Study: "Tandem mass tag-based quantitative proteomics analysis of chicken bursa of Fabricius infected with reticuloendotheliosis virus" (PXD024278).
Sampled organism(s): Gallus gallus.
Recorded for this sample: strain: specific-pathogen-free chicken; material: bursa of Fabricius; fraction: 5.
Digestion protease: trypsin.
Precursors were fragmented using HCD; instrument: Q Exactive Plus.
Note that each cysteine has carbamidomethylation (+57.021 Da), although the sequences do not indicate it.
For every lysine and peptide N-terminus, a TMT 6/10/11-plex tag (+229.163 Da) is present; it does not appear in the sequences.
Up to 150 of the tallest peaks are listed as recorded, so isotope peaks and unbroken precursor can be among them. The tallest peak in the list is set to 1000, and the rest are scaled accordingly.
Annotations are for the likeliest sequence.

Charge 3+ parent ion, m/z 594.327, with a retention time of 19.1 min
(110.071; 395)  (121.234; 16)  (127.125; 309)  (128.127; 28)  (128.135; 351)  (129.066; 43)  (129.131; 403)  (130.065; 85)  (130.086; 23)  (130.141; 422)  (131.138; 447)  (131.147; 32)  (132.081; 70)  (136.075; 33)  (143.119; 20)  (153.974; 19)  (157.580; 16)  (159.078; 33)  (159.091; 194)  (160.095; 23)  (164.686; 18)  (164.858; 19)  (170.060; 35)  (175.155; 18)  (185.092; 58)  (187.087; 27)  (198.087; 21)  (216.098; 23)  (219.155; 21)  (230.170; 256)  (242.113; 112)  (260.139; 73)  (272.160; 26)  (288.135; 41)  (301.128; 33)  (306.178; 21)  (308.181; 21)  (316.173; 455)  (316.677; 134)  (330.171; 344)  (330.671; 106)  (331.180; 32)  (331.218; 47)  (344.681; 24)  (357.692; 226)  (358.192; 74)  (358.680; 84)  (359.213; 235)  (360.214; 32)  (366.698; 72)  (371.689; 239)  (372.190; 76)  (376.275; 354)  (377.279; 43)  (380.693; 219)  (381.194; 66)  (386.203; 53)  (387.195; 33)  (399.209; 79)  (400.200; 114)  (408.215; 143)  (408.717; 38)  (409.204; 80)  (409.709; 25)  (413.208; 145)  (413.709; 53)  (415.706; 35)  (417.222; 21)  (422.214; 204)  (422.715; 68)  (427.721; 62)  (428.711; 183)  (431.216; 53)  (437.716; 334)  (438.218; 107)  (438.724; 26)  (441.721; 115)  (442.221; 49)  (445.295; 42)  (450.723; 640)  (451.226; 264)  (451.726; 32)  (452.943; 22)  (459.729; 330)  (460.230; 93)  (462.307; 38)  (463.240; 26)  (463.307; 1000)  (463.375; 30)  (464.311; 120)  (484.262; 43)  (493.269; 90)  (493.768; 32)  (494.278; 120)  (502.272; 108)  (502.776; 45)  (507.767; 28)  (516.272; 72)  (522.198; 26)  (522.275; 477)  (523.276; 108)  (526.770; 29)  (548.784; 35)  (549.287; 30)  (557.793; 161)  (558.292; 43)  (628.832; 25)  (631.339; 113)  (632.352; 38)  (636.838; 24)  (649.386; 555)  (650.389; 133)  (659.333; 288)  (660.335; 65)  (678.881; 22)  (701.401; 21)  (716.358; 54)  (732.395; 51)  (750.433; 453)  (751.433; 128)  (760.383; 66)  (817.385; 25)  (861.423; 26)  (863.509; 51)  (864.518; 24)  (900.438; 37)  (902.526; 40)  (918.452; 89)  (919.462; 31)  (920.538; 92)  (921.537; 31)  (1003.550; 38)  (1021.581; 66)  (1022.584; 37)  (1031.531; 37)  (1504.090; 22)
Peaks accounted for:
| m/z | ion |
|---|---|
| 110.071 | immonium H |
| 127.125 | tag reporter |
| 128.127 | tag reporter |
| 128.135 | tag reporter |
| 129.131 | tag reporter |
| 130.141 | tag reporter |
| 131.138 | tag reporter |
| 131.147 | tag reporter |
| 136.075 | immonium Y |
| 159.078 | int(TG) |
| 159.091 | immonium W |
| 160.095 | immonium W iso1 |
| 230.170 | intact tag |
| 260.139 | int(TW-28) |
| 272.160 | int(TGL) |
| 288.135 | int(TW) |
| 301.128 | int(YH) |
| 330.171 | b3^2 |
| 330.671 | b3^2 iso1 |
| 331.218 | a1 |
| 359.213 | b1 |
| 360.214 | b1 iso1 |
| 371.689 | b4-18^2 |
| 372.190 | b4-18^2 iso1 |
| 376.275 | y1 |
| 377.279 | y1 iso1 |
| 380.693 | b4^2 |
| 381.194 | b4^2 iso1 |
| 422.214 | b5-18^2 |
| 422.715 | b5-18^2 iso1 |
| 431.216 | b5^2 |
| 445.295 | y2-18 |
| 450.723 | b6-18^2 |
| 451.226 | b6-18^2 iso1 |
| 451.726 | b6-18^2 iso2 |
| 459.729 | b6^2 |
| 460.230 | b6^2 iso1 |
| 463.307 | y2 |
| 464.311 | y2 iso1 |
| 494.278 | a2 |
| 516.272 | b7^2 |
| 522.275 | b2 |
| 523.276 | b2 iso1 |
| 557.793 | b8-18^2 |
| 558.292 | b8-18^2 iso1 |
| 631.339 | a3 |
| 632.352 | y3-17 |
| 649.386 | y3 |
| 650.389 | y3 iso1 |
| 659.333 | b3 |
| 660.335 | b3 iso1 |
| 750.433 | y4 |
| 751.433 | y4 iso1 |
| 760.383 | b4 |
| 861.423 | b5 |
| 863.509 | y5 |
| 864.518 | y5 iso1 |
| 900.438 | b6-18 |
| 902.526 | y6-18 |
| 918.452 | b6 |
| 919.462 | b6 iso1 |
| 920.538 | y6 |
| 921.537 | y6 iso1 |
| 1021.581 | y7 |
| 1022.584 | y7 iso1 |
| 1031.531 | b7 |
Call: EYHTTGLTWSK
Posterior probability: 0.99
Modifications: only the fixed ones
Chemical formula: C76[13C]8H127N17[15N]2O23
Theoretical neutral mass: 1779.9561 Da
Explained intensity: 72%
Bond coverage: 10 of 10
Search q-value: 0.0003
Source protein: Adenylyl cyclase-associated protein (CAP1, A0A1D5Q032)